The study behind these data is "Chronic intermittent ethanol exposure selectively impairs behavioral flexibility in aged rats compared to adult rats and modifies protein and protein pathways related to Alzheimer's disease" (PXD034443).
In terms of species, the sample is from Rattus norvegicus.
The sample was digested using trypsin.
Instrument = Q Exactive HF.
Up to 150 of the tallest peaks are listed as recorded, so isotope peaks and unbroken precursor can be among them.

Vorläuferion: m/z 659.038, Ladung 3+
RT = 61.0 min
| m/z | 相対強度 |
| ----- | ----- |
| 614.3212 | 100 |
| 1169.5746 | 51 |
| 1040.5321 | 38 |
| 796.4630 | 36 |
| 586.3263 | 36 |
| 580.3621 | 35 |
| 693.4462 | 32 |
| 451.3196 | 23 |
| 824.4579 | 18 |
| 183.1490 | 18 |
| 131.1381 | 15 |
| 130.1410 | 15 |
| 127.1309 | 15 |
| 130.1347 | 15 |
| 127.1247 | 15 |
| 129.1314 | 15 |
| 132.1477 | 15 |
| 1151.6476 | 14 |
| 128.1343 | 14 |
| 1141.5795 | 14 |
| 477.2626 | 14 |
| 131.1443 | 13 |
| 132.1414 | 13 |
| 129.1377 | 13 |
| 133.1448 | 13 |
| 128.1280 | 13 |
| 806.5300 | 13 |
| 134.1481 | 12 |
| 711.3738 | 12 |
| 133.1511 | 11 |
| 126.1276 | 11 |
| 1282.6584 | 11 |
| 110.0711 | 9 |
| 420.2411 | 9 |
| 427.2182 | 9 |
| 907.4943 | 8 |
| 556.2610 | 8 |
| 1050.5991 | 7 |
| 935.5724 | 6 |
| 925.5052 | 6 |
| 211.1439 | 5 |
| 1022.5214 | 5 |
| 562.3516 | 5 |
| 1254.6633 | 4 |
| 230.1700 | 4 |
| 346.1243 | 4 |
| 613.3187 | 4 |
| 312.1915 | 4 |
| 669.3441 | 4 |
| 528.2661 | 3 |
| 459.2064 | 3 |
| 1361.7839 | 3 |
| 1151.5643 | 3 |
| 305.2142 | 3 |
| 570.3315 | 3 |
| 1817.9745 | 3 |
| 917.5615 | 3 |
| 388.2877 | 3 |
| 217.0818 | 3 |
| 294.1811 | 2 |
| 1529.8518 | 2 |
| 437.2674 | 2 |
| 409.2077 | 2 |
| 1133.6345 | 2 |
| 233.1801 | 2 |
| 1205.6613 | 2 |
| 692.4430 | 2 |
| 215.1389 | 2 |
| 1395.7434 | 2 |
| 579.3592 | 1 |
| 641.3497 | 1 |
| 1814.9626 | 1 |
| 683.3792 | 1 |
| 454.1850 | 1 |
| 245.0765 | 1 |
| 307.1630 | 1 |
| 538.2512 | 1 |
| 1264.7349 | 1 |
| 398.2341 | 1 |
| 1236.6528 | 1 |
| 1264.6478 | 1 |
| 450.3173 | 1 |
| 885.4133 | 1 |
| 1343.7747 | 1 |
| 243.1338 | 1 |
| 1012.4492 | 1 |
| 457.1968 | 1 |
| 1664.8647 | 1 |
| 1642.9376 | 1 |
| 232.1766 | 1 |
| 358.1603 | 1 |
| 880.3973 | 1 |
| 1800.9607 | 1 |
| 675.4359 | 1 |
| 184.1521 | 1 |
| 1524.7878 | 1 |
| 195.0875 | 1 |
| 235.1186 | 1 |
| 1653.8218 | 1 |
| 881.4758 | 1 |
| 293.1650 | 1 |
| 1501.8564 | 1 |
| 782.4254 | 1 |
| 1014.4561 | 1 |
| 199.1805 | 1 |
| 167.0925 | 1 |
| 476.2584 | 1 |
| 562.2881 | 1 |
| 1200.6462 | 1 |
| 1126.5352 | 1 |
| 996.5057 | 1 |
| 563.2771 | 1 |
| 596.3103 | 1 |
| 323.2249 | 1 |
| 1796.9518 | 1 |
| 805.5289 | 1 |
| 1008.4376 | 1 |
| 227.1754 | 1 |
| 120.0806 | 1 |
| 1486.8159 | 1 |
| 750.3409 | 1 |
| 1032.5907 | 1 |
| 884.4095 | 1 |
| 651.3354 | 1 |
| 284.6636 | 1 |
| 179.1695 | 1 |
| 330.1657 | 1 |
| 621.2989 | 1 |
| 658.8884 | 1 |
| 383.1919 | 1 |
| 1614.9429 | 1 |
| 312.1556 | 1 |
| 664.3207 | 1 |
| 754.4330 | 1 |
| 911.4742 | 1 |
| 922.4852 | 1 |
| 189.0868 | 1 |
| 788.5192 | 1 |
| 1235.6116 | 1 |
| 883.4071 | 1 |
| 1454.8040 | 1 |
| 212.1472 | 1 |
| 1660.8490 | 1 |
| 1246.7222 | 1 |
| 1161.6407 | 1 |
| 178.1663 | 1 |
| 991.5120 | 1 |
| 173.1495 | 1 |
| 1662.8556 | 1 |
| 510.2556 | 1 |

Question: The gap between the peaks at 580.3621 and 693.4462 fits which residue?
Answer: Peak-to-peak difference 113.0841; matches leucine or isoleucine (L/I), residue mass 113.0841.

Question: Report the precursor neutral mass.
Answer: Multiplying (m/z − 1.00728) by 3 gives a neutral mass of 1974.092 Da.

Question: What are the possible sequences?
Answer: {"(tmtpro)-DGHPITDELLEK(tmtpro)": 0.99}

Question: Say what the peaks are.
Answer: 451.3196 y1 +K(tmtpro), 580.3621 y2 +E, 693.4462 y3 +L, 806.5300 y4 +L, 935.5724 y5 +E, 1050.5991 y6 +D, 1151.6476 y7 +T, 1264.7349 y8 +I, 1361.7839 y9 +P, 420.2411 b1 +(tmtpro)-D, 477.2626 b2 +G, 614.3212 b3 +H, 711.3738 b4 +P, 824.4579 b5 +I, 925.5052 b6 +T, 1040.5321 b7 +D, 1169.5746 b8 +E, 1282.6584 b9 +L, 1395.7434 b10 +L, 1524.7878 b11 +E, 562.3516 y2-H2O, 675.4359 y3-H2O, 788.5192 y4-H2O, 917.5615 y5-H2O, 1032.5907 y6-H2O, 1133.6345 y7-H2O, 1246.7222 y8-H2O, 1343.7747 y9-H2O, 596.3103 b3-H2O, 907.4943 b6-H2O, 1022.5214 b7-H2O, 1151.5643 b8-H2O, 1264.6478 b9-H2O, 586.3263 a3, 683.3792 a4, 796.4630 a5, 1141.5795 a8, 1254.6633 a9, 167.0925 int GH-CO, 183.1490 int PI-CO, 189.0868 int TD-CO, 195.0875 int GH, 199.1805 int LL-CO, 211.1439 int PI, 215.1389 int IT, 217.0818 int TD, 227.1754 int LL, 235.1186 int HP, 243.1338 int EL, 245.0765 int DE, 294.1811 int PIT-H2O, 312.1556 int ITD-H2O, 312.1915 int PIT, 330.1657 int ITD, 346.1243 int TDE, 358.1603 int DEL, 427.2182 int PITD, 459.2064 int ITDE, 556.2610 int PITDE, 669.3441 int PITDEL, 110.0711 imm. H, 305.2142 intact tag, 126.1276 reporter ion, 127.1247 reporter ion, 127.1309 reporter ion, 128.1280 reporter ion, 128.1343 reporter ion, 129.1314 reporter ion, 129.1377 reporter ion, 130.1347 reporter ion, 130.1410 reporter ion, 131.1381 reporter ion, 131.1443 reporter ion, 132.1414 reporter ion, 132.1477 reporter ion, 133.1448 reporter ion, 133.1511 reporter ion, 134.1481 reporter ion, 184.1521 int PI-CO 13C, 212.1472 int PI 13C

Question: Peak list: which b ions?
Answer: b1, b2, b3, b4, b5, b6, b7, b8, b9, b10 and b11.

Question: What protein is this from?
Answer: Neurolysin, mitochondrial (Nln, P42676), residues 551 to 562.